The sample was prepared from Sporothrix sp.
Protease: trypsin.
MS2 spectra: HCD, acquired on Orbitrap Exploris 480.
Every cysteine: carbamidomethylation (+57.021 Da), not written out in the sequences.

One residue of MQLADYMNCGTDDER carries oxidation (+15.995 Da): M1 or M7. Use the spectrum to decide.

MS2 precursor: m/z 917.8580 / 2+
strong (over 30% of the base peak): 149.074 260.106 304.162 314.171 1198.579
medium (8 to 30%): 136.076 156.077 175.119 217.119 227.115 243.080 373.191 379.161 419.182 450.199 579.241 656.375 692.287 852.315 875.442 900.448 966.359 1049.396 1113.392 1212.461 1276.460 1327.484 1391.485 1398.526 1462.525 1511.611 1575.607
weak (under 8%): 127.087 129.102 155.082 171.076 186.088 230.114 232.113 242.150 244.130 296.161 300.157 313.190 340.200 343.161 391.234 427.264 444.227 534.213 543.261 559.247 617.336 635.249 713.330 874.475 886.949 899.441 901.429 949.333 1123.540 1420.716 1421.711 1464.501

The position is M7, as in MQLADYM(+15.99)NCGTDDER. On the basis of b2 at 260.106, b3 at 373.191 and y12 at 1462.525, the site that fits is M7, not M1.

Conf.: confident, 99%
Annotation:
175.119 y1
304.162 y2
534.213 y4
692.287 y6
852.315 y7
966.359 y8
1113.392 y9
1276.460 y10
1391.485 y11
1462.525 y12
1575.607 y13
260.106 b2
373.191 b3
444.227 b4
949.333 y8-NH3
1049.396 y9-CH4SO
1212.461 y10-CH4SO
1327.484 y11-CH4SO
1398.526 y12-CH4SO
1511.611 y13-CH4SO
243.080 b2-NH3
232.113 a2
242.150 internal QL
300.157 internal LAD
313.190 internal QLA
136.076 Imm-Y